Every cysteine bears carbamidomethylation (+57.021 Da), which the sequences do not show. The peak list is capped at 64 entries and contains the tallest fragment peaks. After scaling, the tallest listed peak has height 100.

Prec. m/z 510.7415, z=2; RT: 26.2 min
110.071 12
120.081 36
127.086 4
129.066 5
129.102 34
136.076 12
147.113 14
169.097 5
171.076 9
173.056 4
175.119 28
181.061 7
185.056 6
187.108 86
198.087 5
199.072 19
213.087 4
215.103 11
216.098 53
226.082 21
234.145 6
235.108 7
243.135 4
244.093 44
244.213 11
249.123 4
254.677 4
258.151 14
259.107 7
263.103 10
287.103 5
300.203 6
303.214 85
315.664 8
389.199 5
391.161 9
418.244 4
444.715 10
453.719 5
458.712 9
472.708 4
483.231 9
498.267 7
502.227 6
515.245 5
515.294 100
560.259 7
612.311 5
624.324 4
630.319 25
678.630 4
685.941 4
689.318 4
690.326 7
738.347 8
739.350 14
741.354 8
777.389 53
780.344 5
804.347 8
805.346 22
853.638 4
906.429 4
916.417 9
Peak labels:
120.081  imm F
175.119  y1+
213.087  internal DP
216.098  a2+
226.082  b2-H2O+
235.108  internal FD-CO
244.093  b2+
258.151  y4++
263.103  internal FD
303.214  y2+
315.664  y5++
389.199  y6++
391.161  b3+
418.244  y3+
444.715  y7-H2O++
453.719  y7++
498.267  y4-NH3+
502.227  prec-NH3++
515.294  y4+
612.311  y5-H2O+
630.319  y5+
777.389  y6+
906.429  y7+
Candidates: {"NEFDPDKR": 0.99}
Modified residues: none; Theoretical neutral mass: 1019.4672 Da; Mass error: +1.2 ppm; Intensity explained: 57%; Backbone bonds with an ion: 7 of 7; Taxon: Entamoeba histolytica; Precursor neutral mass: 1019.468 Da

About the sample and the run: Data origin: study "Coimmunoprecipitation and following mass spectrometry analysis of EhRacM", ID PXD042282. This one is from Entamoeba histolytica HM-1:IMSS. Sample conditions: strain: HM-1:IMSS; material: trophozoites; genotype: HA-EhRacM overexpression; treatment: DSP crosslinking; medium: BIS medium; extract: anti-HA co-immunoprecipitation eluate. Digest: trypsin. Measurements were performed with Orbitrap Fusion Lumos as the instrument.